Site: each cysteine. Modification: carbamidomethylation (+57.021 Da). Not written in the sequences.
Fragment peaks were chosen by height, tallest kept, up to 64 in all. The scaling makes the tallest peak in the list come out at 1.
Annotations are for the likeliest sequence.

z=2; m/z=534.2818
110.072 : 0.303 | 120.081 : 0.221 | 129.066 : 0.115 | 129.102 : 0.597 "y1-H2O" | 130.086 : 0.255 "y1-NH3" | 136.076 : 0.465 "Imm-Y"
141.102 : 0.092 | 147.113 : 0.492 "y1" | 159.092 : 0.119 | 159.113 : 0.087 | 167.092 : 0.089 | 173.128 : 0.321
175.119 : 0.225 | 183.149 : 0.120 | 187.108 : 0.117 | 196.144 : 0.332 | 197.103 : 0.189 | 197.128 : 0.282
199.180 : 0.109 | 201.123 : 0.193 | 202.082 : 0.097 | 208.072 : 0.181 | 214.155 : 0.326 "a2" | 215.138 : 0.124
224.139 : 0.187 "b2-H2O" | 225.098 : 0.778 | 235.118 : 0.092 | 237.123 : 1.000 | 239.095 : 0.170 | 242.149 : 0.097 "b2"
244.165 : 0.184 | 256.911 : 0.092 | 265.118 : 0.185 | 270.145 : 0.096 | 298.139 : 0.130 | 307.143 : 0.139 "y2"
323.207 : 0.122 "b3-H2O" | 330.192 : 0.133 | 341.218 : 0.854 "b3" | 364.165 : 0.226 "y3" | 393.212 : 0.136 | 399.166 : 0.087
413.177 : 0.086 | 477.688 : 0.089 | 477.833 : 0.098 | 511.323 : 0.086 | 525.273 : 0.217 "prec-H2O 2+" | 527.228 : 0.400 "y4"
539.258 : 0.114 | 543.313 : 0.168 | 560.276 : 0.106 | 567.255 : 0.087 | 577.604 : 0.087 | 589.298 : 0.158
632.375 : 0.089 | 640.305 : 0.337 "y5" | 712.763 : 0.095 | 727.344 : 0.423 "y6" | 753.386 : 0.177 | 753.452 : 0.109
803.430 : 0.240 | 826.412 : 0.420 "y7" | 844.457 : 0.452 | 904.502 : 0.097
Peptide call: QIVSIYGCK 0.99
Mods: only the fixed ones
Elemental formula: C47H78N12O14S
Calculated monoisotopic mass: 1066.5481 Da
Bonds covered: 7 of 8
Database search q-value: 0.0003
Protein: Adenylyl cyclase-associated protein (A0A0F7ST07)
Protein positions: 375-383
Taxon: Phaffia rhodozyma
Neutral mass: 1066.549 Da
Order not shown by the fragments: Q1-I2

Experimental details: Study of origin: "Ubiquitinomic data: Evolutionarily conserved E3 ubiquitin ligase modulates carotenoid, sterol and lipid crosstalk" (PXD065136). The sample was sourced from Phaffia rhodozyma. Proteins were extracted from 12 h cultures in urea buffer, alkylated with iodoacetamide, digested with trypsin and desalted on C18. K-ε-GG peptides were enriched by antibody. Analysis used nanoLC C18 on a Q Exactive HF-X in positive mode, DDA top20 with HCD. Recorded for this sample: strain: CBS 6938; material: cells; time: 12 h culture; extract: K-ε-GG ubiquitin remnant peptide enrichment. Proteolysis was carried out with trypsin. Instrument: Q Exactive HF-X; fragmentation: HCD.